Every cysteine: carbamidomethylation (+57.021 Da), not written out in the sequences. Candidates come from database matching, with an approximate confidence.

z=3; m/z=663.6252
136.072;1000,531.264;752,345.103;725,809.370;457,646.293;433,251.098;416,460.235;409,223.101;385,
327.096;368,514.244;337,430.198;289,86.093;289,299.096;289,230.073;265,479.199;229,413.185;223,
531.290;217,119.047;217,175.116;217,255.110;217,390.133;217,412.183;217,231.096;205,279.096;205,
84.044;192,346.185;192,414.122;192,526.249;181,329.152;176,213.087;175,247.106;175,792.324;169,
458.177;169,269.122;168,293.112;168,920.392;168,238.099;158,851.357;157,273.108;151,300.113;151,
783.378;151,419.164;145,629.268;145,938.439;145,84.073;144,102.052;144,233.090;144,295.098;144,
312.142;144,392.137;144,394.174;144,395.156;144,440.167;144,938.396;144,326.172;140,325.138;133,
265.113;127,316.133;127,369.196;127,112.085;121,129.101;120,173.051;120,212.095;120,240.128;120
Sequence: N(+0.98)GGDILTESYEYDANGNR (prob. 85%)
Chemical formula: C82H121N23O35
Calculated mass: 1987.8395 Da
Precursor error: +7.1 ppm
Share of listed intensity explained: 32%
Cleavages seen: 8 of 17
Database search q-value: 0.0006
Protein: tRNA nuclease WapA (wapA, Q07833)
Taxon: Bacillus subtilis
Order not fixed by the main ion series: N1-G3, I5-Y10, E11-Y12, G16-N17
Peak identities: 531.264 [y5], 345.103 [b4], 646.293 [y6], 460.235 [y4], 327.096 [b4-H2O], 514.244 [y5-NH3], 230.073 [b3], 175.116 [y1], 84.044 [Imm-E-H2O], 346.185 [y3], 329.152 [y3-NH3], 792.324 [y7-NH3], 920.392 [y8-H2O], 629.268 [y6-NH3], 938.396 [y8]

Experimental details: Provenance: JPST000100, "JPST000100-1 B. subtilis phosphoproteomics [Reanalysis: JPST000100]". The biological source of the sample is Bacillus subtilis. Sample details: extract: phosphopeptide enrichment. Protease: trypsin. The instrument used was TripleTOF 5600.